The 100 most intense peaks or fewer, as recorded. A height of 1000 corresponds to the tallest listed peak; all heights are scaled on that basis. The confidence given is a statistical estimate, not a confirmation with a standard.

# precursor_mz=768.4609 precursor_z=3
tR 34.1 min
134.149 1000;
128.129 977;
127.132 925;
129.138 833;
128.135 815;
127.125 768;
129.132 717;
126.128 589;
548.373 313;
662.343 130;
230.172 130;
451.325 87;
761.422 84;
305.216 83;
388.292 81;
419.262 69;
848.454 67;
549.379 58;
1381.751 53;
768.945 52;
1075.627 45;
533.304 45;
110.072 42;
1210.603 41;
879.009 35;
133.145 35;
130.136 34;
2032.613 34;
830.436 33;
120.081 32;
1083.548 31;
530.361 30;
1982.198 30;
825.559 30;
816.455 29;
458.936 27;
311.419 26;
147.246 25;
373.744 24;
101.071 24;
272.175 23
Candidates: {"[TMTpro]-NNEVSFSQIK[TMTpro]PK[TMTpro]": "99%"}
PTMs: a TMTpro tag on the N-terminus, a TMTpro tag on K10 and a TMTpro tag on K12
Precursor error: +6.2 ppm
Share of listed intensity explained: 91%
Bonds covered: 8 of 11
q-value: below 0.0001
Protein match: Receptor-type tyrosine-protein phosphatase eta (Ptprj, Q64455)
Protein positions: 906-917
Measured neutral mass: 2302.361 Da
Order not shown by the fragments: F6-Q8, I9-K10
Ions assigned: 101.07 imm. Q, 120.08 imm. F, 126.13 reporter, 127.13 reporter, 127.13 reporter, 128.13 reporter, 128.14 reporter, 129.13 reporter, 129.14 reporter, 130.14 reporter, 133.15 reporter, 134.15 reporter, 305.22 tag ion, 419.26 b1, 451.33 y1, 533.30 b2, 548.37 y2, 549.38 y2 iso1, 662.34 b3, 761.42 b4, 830.44 b5-H2O, 848.45 b5, 1210.60 b8

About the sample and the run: The biological source of the sample is Mus musculus. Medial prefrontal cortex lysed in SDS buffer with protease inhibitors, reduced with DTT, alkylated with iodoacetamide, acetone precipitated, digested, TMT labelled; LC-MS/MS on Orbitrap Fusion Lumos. Experimental condition: material: medial prefrontal cortex. Proteolysis: trypsin. MS/MS acquired on Orbitrap Fusion Lumos.